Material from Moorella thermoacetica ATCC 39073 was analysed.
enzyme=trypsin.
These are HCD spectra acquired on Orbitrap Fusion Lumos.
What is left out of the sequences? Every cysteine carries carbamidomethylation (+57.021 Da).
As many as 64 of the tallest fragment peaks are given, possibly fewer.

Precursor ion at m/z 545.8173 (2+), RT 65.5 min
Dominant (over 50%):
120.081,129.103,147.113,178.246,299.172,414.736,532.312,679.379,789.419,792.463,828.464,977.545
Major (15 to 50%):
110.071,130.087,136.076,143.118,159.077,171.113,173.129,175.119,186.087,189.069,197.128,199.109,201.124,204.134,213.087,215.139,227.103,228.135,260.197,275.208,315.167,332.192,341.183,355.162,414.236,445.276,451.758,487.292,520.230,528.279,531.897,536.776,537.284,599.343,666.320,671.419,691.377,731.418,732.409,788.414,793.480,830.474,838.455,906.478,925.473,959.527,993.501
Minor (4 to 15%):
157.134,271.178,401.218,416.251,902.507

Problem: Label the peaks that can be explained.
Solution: 147.113 = y1, 204.134 = y2, 332.192 = y3, 445.276 = y4, 532.312 = y5, 679.379 = y6, 792.463 = y7, 977.545 = y9, 171.113 = b2, 299.172 = b3, 129.103 = y1-H2O, 130.087 = y1-NH3, 315.167 = y3-NH3, 902.507 = y8-H2O, 451.758 = y8-H2O++, 959.527 = y9-H2O, 143.118 = a2, 271.178 = a3, 120.081 = immonium F

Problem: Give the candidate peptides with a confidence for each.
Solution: IGQLFSLQGK
Confidence in the match: 99%
Other possibilities: nothing close

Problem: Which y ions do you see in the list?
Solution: y1, y2, y3, y4, y5, y6, y7 and y9.

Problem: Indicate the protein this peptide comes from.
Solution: Elongation factor G (Moth_1142, Q2RJD3), residues 336 to 345 (shared; other genes: 1).